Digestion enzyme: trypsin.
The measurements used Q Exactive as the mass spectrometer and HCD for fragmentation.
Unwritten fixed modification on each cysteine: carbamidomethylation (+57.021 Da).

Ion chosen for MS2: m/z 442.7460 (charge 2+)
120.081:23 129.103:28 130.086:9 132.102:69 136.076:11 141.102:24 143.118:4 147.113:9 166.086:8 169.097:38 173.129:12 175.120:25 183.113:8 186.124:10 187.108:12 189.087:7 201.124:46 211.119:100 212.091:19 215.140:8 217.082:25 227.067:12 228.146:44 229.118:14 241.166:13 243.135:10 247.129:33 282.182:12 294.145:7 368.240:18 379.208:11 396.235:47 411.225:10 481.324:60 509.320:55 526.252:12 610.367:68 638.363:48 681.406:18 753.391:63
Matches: {"ARPALEDL": "near certain"}
Calculated monoisotopic mass: 883.4763 Da | Mass error: +1.3 ppm | Explained intensity: 71% | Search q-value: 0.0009 | Stretches of unproven order: A1-R2, P3-A4
Marked peaks:
  211.119 b(2)-NH3
  132.102 y(1)
  610.367 a(6)
  753.391 b(7)
  481.324 a(5)
  509.320 b(5)
  638.363 b(6)
  396.235 b(4)
  228.146 b(2)
  169.097 int. PA
  247.129 y(2)
  141.102 int. PA-CO
  368.240 a(4)
  229.118 y(2)-H2O
  282.182 int. PAL
  526.252 int. PALED
  379.208 b(4)-NH3
  243.135 int. LE
  411.225 int. PALE
  215.140 int. LE-CO